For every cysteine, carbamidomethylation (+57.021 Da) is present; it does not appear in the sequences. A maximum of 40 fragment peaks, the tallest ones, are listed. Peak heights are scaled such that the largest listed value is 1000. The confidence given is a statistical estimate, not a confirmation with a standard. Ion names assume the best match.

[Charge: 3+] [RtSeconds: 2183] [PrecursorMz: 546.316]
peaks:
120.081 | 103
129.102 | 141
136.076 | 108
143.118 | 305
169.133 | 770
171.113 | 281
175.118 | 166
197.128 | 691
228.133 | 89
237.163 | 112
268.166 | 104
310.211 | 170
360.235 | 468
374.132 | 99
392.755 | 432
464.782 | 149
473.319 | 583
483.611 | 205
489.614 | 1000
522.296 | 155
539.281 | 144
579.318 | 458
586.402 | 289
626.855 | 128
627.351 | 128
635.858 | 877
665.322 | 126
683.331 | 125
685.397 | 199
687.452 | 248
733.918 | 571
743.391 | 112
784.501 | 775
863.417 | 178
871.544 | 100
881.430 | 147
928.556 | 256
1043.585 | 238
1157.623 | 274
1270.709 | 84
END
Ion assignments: 143.118 a2, 169.133 int(PV-CO), 171.113 b2, 175.118 y1, 197.128 int(PV), 228.133 int(IN), 237.163 y4²⁺, 268.166 b3, 310.211 int(PVI), 360.235 y3, 374.132 int(NN[Deamidated]GS), 392.755 y7²⁺, 464.782 y9²⁺, 473.319 y4, 489.614 y14³⁺, 522.296 y10²⁺, 539.281 int(PVINN[Deamidated]), 579.318 y11²⁺, 586.402 y5, 626.855 y12-H2O²⁺, 627.351 y12-NH3²⁺, 635.858 y12²⁺, 685.397 y13²⁺, 687.452 y6, 733.918 y14²⁺, 784.501 y7, 928.556 y9, 1043.585 y10, 1157.623 y11, 1270.709 y12
Potential peptides:
1. VAPVINN[Deamidated]GSPTILGKR, almost certain, 99%
Modified residues: deamidation on N7
Elemental formula: C72H125N21O22
Intensity explained: 88%
Bond coverage: 12 of 15
Protein match: Metastasis-associated protein MTA1 (MTA1, Q13330)
Position in protein: 568-583
Species: Homo sapiens
Precursor neutral mass: 1635.926 Da
Stretches of unproven order: V1-A2, G8-S9, G14-K15

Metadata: Species sampled: Homo sapiens. Digestion protease: trypsin. The peptide ions were fragmented by HCD.